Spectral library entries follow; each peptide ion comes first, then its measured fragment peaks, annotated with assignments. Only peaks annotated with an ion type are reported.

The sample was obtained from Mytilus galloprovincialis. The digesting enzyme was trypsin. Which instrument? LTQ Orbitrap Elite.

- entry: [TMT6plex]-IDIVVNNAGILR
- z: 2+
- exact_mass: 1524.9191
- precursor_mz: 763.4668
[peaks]
peak 175.119 I=384 y1
peak 230.170 I=963 intact tag
peak 271.177 I=105 y2-NH3
peak 315.259 I=239 a1
peak 343.253 I=174 b1
peak 458.281 I=643 b2
peak 529.347 I=98 y5
peak 571.365 I=358 b3
peak 626.363 I=64 y6-NH3
peak 642.439 I=69 a4
peak 670.434 I=594 b4
peak 740.404 I=77 y7-NH3
peak 757.435 I=135 y7
peak 769.498 I=359 b5
peak 856.501 I=368 y8
peak 883.543 I=166 b6
peak 955.565 I=402 y9
peak 997.583 I=121 b7
peak 1068.650 I=999 y10
peak 1108.615 I=65 b9-NH3
peak 1125.654 I=238 b9
peak 1183.676 I=834 y11
peak 1238.727 I=92 b10
//
Probability correct: 0.99

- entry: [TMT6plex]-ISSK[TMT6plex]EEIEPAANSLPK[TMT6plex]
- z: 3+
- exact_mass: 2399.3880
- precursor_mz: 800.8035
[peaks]
peak 230.170 I=485 intact tag
peak 240.135 I=59 internal PAA
peak 315.261 I=40 a1
peak 343.254 I=53 b1
peak 376.277 I=106 y1
peak 473.328 I=999 y2
peak 586.415 I=86 y3
peak 673.447 I=52 y4
peak 787.488 I=91 y5
peak 858.523 I=46 y6
peak 929.557 I=59 y7
peak 1026.617 I=266 y8
peak 1132.662 I=231 b6
peak 1155.665 I=53 y9
peak 1245.737 I=105 b7
peak 1374.797 I=325 b8
//
Probability correct: 0.99

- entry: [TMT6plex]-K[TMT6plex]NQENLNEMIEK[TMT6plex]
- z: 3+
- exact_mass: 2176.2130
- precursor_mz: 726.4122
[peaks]
peak 230.170 I=999 intact tag
peak 376.276 I=586 y1
peak 505.319 I=658 y2
peak 618.404 I=446 y3
peak 650.371 I=68 b7^2
peak 749.442 I=485 y4
peak 860.477 I=101 y5-H2O
peak 878.484 I=420 y5
peak 958.572 I=180 b4
peak 992.525 I=433 y6
peak 1072.610 I=169 b5
peak 1105.617 I=84 y7
peak 1219.648 I=82 y8
//
Probability correct: 0.99

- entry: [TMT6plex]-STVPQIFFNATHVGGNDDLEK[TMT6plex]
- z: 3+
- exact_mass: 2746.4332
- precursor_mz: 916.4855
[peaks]
peak 110.071 I=574 immonium H
peak 120.081 I=290 immonium F
peak 209.140 I=78 internal HV-CO
peak 226.118 I=170 internal PQ
peak 230.170 I=370 intact tag
peak 237.136 I=65 internal HV
peak 239.115 I=80 internal TH
peak 262.119 I=57 internal FN
peak 289.208 I=44 a1
peak 295.143 I=41 internal FF
peak 317.203 I=66 b1
peak 339.203 I=84 internal PQI
peak 376.276 I=158 y1
peak 390.257 I=86 a2
peak 418.249 I=221 b2
peak 489.324 I=171 a3
peak 505.318 I=146 y2
peak 517.318 I=838 b3
peak 618.401 I=264 y3
peak 714.433 I=138 a5
peak 733.430 I=177 y4
peak 742.430 I=718 b5
peak 827.519 I=198 a6
peak 848.456 I=64 y5
peak 855.512 I=568 b6
peak 1002.579 I=428 b7
peak 1019.518 I=109 y7
peak 1058.525 I=46 y8-H2O
peak 1076.542 I=999 y8
peak 1157.591 I=46 y9-H2O
peak 1175.609 I=535 y9
peak 1263.684 I=74 b9
peak 1312.668 I=175 y10
peak 1413.711 I=99 y11
peak 1417.758 I=178 b11-H2O
peak 1435.768 I=158 b11
//
Probability correct: 0.99

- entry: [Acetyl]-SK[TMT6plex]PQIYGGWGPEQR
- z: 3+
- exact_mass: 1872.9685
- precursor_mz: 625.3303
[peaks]
peak 101.071 I=37 immonium Q
peak 102.055 I=33 a1
peak 136.075 I=323 immonium Y
peak 158.092 I=38 y1-NH3
peak 175.118 I=130 y1
peak 198.124 I=58 internal PQ-CO
peak 226.118 I=284 internal PQ
peak 227.103 I=55 internal PE
peak 230.170 I=463 intact tag
peak 284.125 I=34 internal GPE
peak 286.151 I=56 y2-NH3
peak 303.178 I=102 y2
peak 339.204 I=47 internal PQI
peak 355.163 I=43 internal PEQ
peak 459.312 I=280 a2
peak 469.297 I=112 b2-H2O
peak 487.307 I=999 b2
peak 512.247 I=56 y4-NH3
peak 529.273 I=100 y4
peak 569.268 I=75 y5-NH3
peak 583.376 I=46 internal K[TMT6plex]PQ
peak 586.294 I=340 y5
peak 684.424 I=253 a4
peak 712.419 I=666 b4
peak 772.373 I=69 y6
peak 797.507 I=133 a5
peak 825.500 I=122 b5
peak 829.394 I=116 y7
peak 868.406 I=47 y8-H2O
peak 886.417 I=602 y8
peak 1049.480 I=484 y9
peak 1162.560 I=103 y10
//
Probability correct: 0.99

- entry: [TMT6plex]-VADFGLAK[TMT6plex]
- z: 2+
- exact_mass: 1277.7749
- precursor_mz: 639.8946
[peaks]
peak 230.170 I=999 intact tag
peak 301.243 I=247 a1
peak 329.238 I=219 b1
peak 372.281 I=40 a2
peak 376.275 I=236 y1
peak 391.160 I=29 internal ADFG
peak 400.275 I=123 b2
peak 447.313 I=179 y2
peak 515.302 I=464 b3
peak 560.394 I=84 y3
peak 617.419 I=213 y4
peak 634.374 I=48 a4
peak 662.371 I=86 b4
peak 719.391 I=347 b5
peak 764.486 I=316 y5
peak 804.482 I=152 a6
peak 832.476 I=241 b6
peak 879.516 I=115 y6
peak 903.505 I=67 b7
peak 950.548 I=352 y7
//
Probability correct: 0.99